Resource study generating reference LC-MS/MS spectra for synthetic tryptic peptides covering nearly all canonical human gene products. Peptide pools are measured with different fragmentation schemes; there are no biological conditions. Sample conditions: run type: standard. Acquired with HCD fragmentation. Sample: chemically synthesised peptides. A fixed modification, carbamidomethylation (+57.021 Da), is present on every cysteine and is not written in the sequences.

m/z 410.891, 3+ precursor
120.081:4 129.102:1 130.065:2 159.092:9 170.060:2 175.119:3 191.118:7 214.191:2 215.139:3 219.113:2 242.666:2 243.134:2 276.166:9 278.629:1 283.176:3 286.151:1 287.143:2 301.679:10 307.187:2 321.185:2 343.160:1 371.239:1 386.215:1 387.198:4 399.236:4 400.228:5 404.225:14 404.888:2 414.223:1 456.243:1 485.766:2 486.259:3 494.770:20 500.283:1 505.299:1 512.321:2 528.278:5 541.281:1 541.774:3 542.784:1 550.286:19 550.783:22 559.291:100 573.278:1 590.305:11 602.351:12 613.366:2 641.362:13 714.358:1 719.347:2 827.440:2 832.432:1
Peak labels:
| m/z | ion |
|---|---|
| 175.119 | y1+ |
| 276.166 | y2+ |
| 404.225 | y3+ |
| 590.305 | y4+ |
| 719.347 | y5+ |
| 832.432 | y6+ |
| 494.770 | y7++ |
| 559.291 | y8++ |
| 243.134 | b2+ |
| 399.236 | b3+ |
| 512.321 | b4+ |
| 641.362 | b5+ |
| 321.185 | b5++ |
| 827.440 | b6+ |
| 414.223 | b6++ |
| 386.215 | y3-H2O+ |
| 387.198 | y3-NH3+ |
| 573.278 | y4-NH3+ |
| 287.143 | y4-NH3++ |
| 485.766 | y7-H2O++ |
| 486.259 | y7-NH3++ |
| 550.286 | y8-H2O++ |
| 550.783 | y8-NH3++ |
| 191.118 | b3-H2O++ |
| 215.139 | a2+ |
| 371.239 | a3+ |
| 613.366 | a5+ |
| 404.888 | precursor-H2O+++ |
| 286.151 | int ER |
| 528.278 | int ERLE |
| 159.092 | imm. W |
First choice: IERLEWQTR 0.99
Modified residues: none
Formula: C54H87N17O16
Calculated mass: 1229.6517 Da
Cleavages seen: 8 of 8
Precursor neutral mass: 1229.651 Da
Residues whose order the peaks leave open: none